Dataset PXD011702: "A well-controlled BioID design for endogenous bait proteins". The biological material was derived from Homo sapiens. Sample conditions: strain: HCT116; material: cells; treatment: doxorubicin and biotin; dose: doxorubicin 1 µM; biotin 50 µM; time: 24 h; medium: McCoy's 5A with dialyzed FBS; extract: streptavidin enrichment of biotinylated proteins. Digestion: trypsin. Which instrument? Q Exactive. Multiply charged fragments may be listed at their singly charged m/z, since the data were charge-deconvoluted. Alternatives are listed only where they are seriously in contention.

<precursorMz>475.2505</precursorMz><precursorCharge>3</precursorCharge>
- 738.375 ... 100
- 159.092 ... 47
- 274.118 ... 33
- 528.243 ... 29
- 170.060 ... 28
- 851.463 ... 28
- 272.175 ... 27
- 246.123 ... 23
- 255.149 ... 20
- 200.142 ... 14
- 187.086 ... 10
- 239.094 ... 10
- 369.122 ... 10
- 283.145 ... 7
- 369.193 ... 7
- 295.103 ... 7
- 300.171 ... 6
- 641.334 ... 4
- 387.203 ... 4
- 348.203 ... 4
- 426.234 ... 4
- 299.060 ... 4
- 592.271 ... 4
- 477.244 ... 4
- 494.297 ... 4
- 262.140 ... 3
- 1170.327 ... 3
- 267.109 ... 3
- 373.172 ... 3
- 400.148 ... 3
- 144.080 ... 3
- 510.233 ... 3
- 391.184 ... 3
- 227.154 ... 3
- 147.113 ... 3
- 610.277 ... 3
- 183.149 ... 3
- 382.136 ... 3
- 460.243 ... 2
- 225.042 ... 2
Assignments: 147.113: y1 +K | 262.140: y2 +D | 391.184: y3 +E | 528.243: y4 +H | 641.334: y5 +L | 738.375: y6 +P | 851.463: y7 +L | 426.234: y7++ | 300.171: b2 +WL | 387.203: b3 +S | 373.172: y3-H2O | 187.086: y3-H2O++ | 510.233: y4-H2O | 369.193: b3-H2O | 272.175: a2 | 246.123: internal SW-CO | 267.109: internal HE | 274.118: internal SW | 348.203: internal PLH | 382.136: internal HED | 477.244: internal PLHE | 592.271: internal PLHED | 159.092: W immonium
Call: WLSWLPLHEDK (prob. 0.99)
PTMs: none
Monoisotopic mass: 1422.7296 Da
Precursor error: +0.1 ppm
Intensity explained: 74%
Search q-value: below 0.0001
Measured neutral mass: 1422.730 Da
Termini: one end was not made by the enzyme
Order not shown by the fragments: W1-L2